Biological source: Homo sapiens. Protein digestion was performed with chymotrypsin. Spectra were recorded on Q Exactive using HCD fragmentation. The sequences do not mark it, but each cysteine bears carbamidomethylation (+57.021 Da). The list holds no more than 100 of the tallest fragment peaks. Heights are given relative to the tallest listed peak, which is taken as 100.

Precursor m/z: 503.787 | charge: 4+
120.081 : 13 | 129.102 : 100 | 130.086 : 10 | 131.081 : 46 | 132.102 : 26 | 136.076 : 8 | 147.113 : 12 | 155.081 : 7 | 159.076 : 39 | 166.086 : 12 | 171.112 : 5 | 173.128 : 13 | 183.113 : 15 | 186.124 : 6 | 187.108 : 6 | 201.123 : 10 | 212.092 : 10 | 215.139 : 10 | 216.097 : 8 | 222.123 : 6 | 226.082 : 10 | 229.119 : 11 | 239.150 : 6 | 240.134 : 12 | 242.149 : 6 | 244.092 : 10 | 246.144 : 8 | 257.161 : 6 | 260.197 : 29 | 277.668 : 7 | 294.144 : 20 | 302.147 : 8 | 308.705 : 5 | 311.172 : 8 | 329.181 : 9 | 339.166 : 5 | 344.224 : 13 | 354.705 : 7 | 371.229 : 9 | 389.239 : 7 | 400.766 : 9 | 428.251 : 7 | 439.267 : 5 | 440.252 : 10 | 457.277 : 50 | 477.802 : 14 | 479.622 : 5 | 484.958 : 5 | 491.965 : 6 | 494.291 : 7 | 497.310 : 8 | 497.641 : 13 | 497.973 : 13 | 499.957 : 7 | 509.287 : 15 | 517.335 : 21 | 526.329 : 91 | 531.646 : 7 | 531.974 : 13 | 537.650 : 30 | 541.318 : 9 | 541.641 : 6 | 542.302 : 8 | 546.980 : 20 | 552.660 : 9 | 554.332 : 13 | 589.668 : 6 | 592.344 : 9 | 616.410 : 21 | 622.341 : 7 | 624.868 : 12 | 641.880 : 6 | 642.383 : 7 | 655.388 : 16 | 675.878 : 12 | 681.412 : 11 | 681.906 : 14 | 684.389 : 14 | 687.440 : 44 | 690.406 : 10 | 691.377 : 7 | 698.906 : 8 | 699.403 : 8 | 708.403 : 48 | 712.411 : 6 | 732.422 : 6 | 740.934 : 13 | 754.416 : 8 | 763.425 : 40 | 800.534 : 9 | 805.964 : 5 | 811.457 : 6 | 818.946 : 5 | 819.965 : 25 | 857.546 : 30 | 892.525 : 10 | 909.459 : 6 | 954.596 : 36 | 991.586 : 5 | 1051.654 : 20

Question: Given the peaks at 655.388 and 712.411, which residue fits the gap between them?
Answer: gap=57.023; residue=glycine (G); residue mass=57.021

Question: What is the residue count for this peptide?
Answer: The peptide is 20 residues long.

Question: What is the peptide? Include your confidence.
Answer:
- SAAGRVIGKGGKTVNELQNL	99%

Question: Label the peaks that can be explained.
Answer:
mz,ion
132.102,y1
246.144,y2
159.076,b2
222.123,b5^2
542.302,b6
655.388,b7
712.411,b8
592.344,b13^2
641.880,b14^2
428.251,b14^3
698.906,b15^2
763.425,b16^2
509.287,b16^3
819.965,b17^2
546.980,b17^3
589.668,b18^3
229.119,y2-NH3
754.416,b16-H2O^2
811.457,b17-NH3^2
131.081,a2
642.383,b14^2 isotope
699.403,b15^2 isotope

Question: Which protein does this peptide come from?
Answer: Insulin-like growth factor 2 mRNA-binding protein 1 (IGF2BP1, Q9NZI8), residues 497 to 516.

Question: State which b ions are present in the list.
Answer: b2, b5, b6, b7, b8, b13, b14, b15, b16, b17 and b18.